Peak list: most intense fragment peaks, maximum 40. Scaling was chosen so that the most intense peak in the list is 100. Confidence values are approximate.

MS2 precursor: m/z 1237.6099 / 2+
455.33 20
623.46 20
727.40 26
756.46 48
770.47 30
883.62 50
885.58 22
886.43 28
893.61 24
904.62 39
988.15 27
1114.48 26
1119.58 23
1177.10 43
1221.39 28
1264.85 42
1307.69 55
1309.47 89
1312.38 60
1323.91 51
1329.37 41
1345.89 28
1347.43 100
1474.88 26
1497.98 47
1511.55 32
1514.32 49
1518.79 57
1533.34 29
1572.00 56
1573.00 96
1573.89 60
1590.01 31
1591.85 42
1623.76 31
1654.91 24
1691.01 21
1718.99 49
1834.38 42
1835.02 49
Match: SHMVSVDFPEMMAEIISVQVPK
Est. probability: 0.90
Other candidates: nothing close
Explained intensity: 25%
Backbone bonds with an ion: 7 of 21
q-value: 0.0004
Precursor neutral mass: 2473.205 Da
Order taken from the database: S1-V4, S5-D7, M11-E14, I16-K22
What each peak is:
455.33 20 b4
623.46 20 b6-H2O
727.40 26 n/a
756.46 48 b7
770.47 30 y7
883.62 50 y8
885.58 22 b8-H2O
886.43 28 b8-NH3
893.61 24 n/a
904.62 39 n/a
988.15 27 n/a
1114.48 26 n/a
1119.58 23 n/a
1177.10 43 n/a
1221.39 28 n/a
1264.85 42 n/a
1307.69 55 n/a
1309.47 89 n/a
1312.38 60 n/a
1323.91 51 n/a
1329.37 41 n/a
1345.89 28 y12
1347.43 100 n/a
1474.88 26 y13
1497.98 47 n/a
1511.55 32 n/a
1514.32 49 n/a
1518.79 57 n/a
1533.34 29 n/a
1572.00 56 y14
1573.00 96 n/a
1573.89 60 n/a
1590.01 31 n/a
1591.85 42 b14
1623.76 31 n/a
1654.91 24 n/a
1691.01 21 n/a
1718.99 49 y15
1834.38 42 n/a
1835.02 49 n/a

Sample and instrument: Organism: Homo sapiens. Digestion was done with trypsin. Spectra were recorded on LTQ Orbitrap Velos using CID fragmentation. MS2 resolution: low (0.5 m/z tolerance).